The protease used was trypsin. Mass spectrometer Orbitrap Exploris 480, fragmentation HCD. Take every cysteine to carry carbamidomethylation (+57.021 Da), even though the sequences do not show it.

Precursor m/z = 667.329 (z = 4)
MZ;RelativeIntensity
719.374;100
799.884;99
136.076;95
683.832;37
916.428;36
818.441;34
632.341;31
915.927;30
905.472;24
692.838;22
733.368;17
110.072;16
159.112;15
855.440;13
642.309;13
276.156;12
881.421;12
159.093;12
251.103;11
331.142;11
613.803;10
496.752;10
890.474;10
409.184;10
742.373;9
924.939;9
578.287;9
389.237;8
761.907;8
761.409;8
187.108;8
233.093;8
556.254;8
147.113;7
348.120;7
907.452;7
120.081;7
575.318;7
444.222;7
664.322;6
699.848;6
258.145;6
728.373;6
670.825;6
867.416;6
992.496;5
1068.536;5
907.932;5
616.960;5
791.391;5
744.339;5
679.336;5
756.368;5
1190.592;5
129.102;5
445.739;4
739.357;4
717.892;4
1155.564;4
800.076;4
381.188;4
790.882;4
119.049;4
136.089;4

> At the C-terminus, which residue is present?
That is lysine (K).

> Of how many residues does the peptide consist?
Number of residues: 24.

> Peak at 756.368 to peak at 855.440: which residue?
The gap is 99.072, which matches valine (V), residue mass 99.068.

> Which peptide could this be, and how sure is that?
AEAHFSLVHYAGTVDYSVSGWLEK (confidence 0.99)

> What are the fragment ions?
y(6) (719.374), b(15)²⁺ (799.884), Imm-Y (136.076), b(13)-H2O²⁺ (683.832), b(17)-H2O²⁺ M+1 (916.428), y(7) (818.441), y(5) (632.341), b(17)-H2O²⁺ (915.927), y(8) (905.472), b(13)²⁺ (692.838), b(14)-H2O²⁺ (733.368), Imm-H (110.072), internal-SV-CO (159.112), b(8) (855.440), b(12)²⁺ (642.309), y(2) (276.156), b(16)²⁺ (881.421), Imm-W (159.093), internal-YS (251.103), internal-SGW (331.142), b(11)²⁺ (613.803), b(9)²⁺ (496.752), b(4) (409.184), b(14)²⁺ (742.373), b(17)²⁺ (924.939), b(10)²⁺ (578.287), y(3) (389.237), internal-SV (187.108), internal-YS-H2O (233.093), b(5) (556.254), y(1) (147.113), Imm-F (120.081), y(4) (575.318), internal-SGWL (444.222), y(2)-H2O (258.145), a(7) (728.373), b(9) (992.496), y(9) (1068.536), b(17)³⁺ (616.960), b(15)-H2O²⁺ M+1 (791.391), b(7) (756.368), y(1)-H2O (129.102), b(10) (1155.564), a(4) (381.188), b(15)-H2O²⁺ (790.882)

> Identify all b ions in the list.
b4, b5, b7, b8, b9, b10, b11, b12, b13, b14, b15, b16 and b17.

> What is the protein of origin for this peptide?
Myosin-3 (Myh3, P13541), residues 574 to 597.

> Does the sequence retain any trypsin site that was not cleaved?
No site was missed.